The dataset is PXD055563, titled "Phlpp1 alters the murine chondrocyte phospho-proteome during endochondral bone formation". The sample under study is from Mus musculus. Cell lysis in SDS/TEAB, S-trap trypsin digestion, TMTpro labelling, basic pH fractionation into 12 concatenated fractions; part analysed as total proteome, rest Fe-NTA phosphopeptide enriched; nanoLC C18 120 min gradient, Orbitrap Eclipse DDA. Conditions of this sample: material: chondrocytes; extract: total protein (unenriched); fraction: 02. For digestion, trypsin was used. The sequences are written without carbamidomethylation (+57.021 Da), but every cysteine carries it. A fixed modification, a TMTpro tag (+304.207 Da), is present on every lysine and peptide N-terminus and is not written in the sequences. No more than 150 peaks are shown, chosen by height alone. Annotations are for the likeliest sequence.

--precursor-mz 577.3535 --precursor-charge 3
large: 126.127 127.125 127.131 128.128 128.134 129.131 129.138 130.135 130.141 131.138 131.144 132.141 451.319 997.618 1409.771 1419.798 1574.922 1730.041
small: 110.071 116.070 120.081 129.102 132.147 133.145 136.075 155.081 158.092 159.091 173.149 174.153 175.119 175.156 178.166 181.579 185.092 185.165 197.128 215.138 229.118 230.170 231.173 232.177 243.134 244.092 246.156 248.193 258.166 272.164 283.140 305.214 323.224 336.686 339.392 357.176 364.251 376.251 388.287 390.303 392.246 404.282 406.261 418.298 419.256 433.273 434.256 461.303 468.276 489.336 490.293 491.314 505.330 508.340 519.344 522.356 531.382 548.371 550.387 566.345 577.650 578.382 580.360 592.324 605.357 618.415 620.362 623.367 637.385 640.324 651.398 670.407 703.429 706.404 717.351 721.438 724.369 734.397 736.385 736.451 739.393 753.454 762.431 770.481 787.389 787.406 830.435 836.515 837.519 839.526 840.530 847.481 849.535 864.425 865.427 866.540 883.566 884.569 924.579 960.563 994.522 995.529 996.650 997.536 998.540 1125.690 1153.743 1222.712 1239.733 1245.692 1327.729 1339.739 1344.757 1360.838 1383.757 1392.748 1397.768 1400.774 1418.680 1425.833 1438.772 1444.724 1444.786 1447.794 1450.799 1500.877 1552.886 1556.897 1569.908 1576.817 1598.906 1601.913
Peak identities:
mz,ion
132.141,reporter ion
129.131,reporter ion
128.134,reporter ion
130.135,reporter ion
131.138,reporter ion
127.131,reporter ion
127.125,reporter ion
129.138,reporter ion
130.141,reporter ion
131.144,reporter ion
128.128,reporter ion
126.127,reporter ion
1730.041,prec
305.214,cleaved tag
734.397,b4
175.119,y1
847.481,b5
392.246,b1
753.454,y3-NH3
136.075,imm. Y
605.357,b3
996.650,y5
1239.733,y7
960.563,b6
133.145,reporter ion
770.481,y3
491.314,b2
132.147,reporter ion
620.362,y7 2+
706.404,a4
1125.690,y6
158.092,y1-NH3
884.569,y4 13C
883.566,y4
364.251,a1
866.540,y4-NH3
1222.712,y7-NH3
Leading candidate: SVNELIYKR
Reliability: good, 90%
Intensity explained: 56%
Protein match: Large ribosomal subunit protein uL30 (Rpl7, P14148)
Protein positions: 171-179